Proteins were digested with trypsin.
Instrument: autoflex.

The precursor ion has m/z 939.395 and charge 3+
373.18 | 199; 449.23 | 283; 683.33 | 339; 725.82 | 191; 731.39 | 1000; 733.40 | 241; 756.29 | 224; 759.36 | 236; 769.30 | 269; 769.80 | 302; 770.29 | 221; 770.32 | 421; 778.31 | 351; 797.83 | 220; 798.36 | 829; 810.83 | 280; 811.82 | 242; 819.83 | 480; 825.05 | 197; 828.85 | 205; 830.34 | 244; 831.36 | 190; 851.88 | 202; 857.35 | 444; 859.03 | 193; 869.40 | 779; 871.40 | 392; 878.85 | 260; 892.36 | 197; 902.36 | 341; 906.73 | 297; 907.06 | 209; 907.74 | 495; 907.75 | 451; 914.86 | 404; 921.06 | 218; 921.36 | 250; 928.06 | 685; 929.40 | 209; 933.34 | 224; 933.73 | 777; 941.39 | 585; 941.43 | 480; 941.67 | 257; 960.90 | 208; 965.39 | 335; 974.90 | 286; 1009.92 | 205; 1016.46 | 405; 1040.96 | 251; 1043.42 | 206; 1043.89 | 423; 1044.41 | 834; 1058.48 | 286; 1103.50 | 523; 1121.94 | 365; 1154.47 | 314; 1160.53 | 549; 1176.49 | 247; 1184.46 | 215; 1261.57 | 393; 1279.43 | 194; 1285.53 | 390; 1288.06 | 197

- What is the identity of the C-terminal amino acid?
  Lysine (K)

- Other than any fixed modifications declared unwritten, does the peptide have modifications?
  Yes, as follows: carbamidomethylation on C8 and phosphorylation on S9.

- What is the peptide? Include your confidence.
  VFDVNRPC[Carbamidomethyl]S[Phospho]PDSTTGSFADSFSSQK - 95%

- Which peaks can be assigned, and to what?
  {"y_4+": 449.23, "y_6+": 683.33, "b_6+": 731.39, "b_13-H2O++": 769.30, "b_13-NH3++": 769.80, "b_13++": 778.31, "y_7+": 798.36, "b_14-H2O++": 819.83, "b_14++": 828.85, "y_16++": 831.36, "b_16-H3PO4++": 851.88, "b_15++": 857.35, "y_8+": 869.40, "b_16-NH3++": 892.36, "precursor-H3PO4+++": 906.73, "y_17++": 914.86, "precursor-NH3+++": 933.73, "b_17-H2O++": 965.39, "b_18++": 1009.92, "y_9+": 1016.46, "y_19++": 1043.42, "y_10+": 1103.50, "y_11+": 1160.53, "y_12+": 1261.57, "y_23++": 1285.53}

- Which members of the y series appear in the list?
  y4, y6, y7, y8, y9, y10, y11, y12, y16, y17, y19 and y23.

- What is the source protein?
  Teashirt homolog 2 (TSHZ2, Q9NRE2), residues 324 to 348.

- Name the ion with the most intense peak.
  What appears at m/z 731.39 is b_6+, namely the first 6 residues (VFDVNR), charge 1+.